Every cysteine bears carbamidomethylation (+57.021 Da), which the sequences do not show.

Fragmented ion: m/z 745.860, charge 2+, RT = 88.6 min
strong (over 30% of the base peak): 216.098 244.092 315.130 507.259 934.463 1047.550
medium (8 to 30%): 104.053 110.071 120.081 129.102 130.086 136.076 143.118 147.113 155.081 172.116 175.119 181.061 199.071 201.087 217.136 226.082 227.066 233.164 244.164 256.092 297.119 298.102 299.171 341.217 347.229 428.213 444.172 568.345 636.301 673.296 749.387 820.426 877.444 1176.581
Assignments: 129.102: y1-H2O; 130.086: y1-NH3; 147.113: y1; 201.087: int(EA); 216.098: a2; 226.082: b2-H2O; 227.066: b2-NH3; 244.092: b2; 297.119: b3-H2O; 298.102: b3-NH3; 299.171: int(IGGA); 315.130: b3; 347.229: y3; 444.172: b4; 507.259: y4; 636.301: y5; 749.387: y6; 820.426: y7; 877.444: y8; 934.463: y9; 1047.550: y10; 1176.581: y11
Interpretation: NEAEIGGALECSLK
Confidence: 99%
Molecular formula: C61H103N17O24S; Calculated monoisotopic mass: 1489.7083 Da; Explained intensity: 72%; Bonds covered: 11 of 13; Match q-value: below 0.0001; Precursor neutral mass: 1489.705 Da; Stretches of unproven order: N1-E2, S12-L13

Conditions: This one is from Schistosoma mansoni. Sample conditions: material: male posterior third (back end); time: adult, 45 days after mouse infection; sex: male. The peptides result from digestion with trypsin.